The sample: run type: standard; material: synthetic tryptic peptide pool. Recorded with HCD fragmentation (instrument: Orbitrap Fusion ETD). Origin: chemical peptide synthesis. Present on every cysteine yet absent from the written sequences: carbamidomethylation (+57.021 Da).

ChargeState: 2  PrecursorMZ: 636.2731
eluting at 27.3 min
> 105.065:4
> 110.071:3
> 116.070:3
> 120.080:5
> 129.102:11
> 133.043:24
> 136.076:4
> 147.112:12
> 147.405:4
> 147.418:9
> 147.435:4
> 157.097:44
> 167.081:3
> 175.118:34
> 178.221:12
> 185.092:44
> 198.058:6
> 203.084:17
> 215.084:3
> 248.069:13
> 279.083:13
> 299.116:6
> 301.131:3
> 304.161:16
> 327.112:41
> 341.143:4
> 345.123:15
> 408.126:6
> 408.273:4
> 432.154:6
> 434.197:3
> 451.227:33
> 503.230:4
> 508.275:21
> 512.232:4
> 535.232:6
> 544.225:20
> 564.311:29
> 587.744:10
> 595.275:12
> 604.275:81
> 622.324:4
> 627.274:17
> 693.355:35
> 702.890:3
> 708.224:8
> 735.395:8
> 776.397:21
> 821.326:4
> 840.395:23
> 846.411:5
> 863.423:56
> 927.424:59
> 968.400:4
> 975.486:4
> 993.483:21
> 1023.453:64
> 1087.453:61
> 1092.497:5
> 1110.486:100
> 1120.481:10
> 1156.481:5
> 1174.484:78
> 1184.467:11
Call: PSCSM[Oxidation]ELFER
Estimated probability: 0.99
Modifications: oxidation on M5; Molecular formula: C52H82N14O19S2; Theoretical neutral mass: 1270.5322 Da; Precursor error: -0.4 ppm; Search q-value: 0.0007; Precursor neutral mass: 1270.532 Da; Order not fixed by the main ion series: none
Annotated peaks:
175.118	y_1
304.161	y_2
451.227	y_3
564.311	y_4
693.355	y_5
840.395	y_6
927.424	y_7
1087.453	y_8
544.225	y_8^2
1174.484	y_9
587.744	y_9^2
185.092	b_2
345.123	b_3
432.154	b_4
708.224	b_6
821.326	b_7
434.197	y_3-NH3
776.397	y_6-CH4SO
863.423	y_7-CH4SO
1023.453	y_8-CH4SO
512.232	y_8-CH4SO^2
535.232	y_8-H2O^2
1110.486	y_9-CH4SO
1156.481	y_9-H2O
167.081	b_2-H2O
327.112	b_3-H2O
157.097	a_2
604.275	prec-CH4SO^2
627.274	prec-H2O^2
248.069	SC internal
120.080	imm F
133.043	imm C(cam)